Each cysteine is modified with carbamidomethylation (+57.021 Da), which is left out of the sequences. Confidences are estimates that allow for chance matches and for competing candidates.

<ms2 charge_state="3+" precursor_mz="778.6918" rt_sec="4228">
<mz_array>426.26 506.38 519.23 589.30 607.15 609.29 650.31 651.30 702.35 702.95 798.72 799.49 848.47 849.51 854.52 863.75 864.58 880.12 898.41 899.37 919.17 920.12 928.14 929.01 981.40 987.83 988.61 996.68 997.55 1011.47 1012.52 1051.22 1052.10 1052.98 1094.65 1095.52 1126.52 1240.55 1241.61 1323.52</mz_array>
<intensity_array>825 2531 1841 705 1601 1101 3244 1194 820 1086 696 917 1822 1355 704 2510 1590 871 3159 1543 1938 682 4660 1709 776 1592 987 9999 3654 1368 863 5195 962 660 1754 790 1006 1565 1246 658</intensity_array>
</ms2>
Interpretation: TGAIHEECPVNDYITDRESK, very strong
Elemental formula: C97H152N28O37S; Precursor error: -2.5 ppm; Matched intensity: 62%; Bond coverage: 13 of 19; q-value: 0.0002; Protein match: Enhancing lycopene biosynthesis protein 2 (elb, Q6MQ93); Position in protein: 166-185; Precursor neutral mass: 2333.054 Da
Ion assignments:
519.23,y4
848.47,y7
1011.47,y8
506.38,y8^2
1126.52,y9
1240.55,y10
798.72,y13^2
863.75,y14^2
928.14,y15^2
996.68,y16^2
702.35,y17^3
609.29,b6
898.41,b8
1323.52,b12
1051.22,b18^2
1094.65,b19^2
854.52,y14-H2O^2
899.37,b8+i
1012.52,y8+i
1241.61,y10+i

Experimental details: Sample conditions: organism: Bdellovibrio bacteriovorus; material: cells; extract: sucrose gradient top fraction (soluble cytosolic proteins); method: LTQ Orbitrap Velos, CID, 120 min stepped gradient. Proteins were cut into peptides with trypsin. Fragmented by CID. Fragment m/z values are accurate only to about 0.5.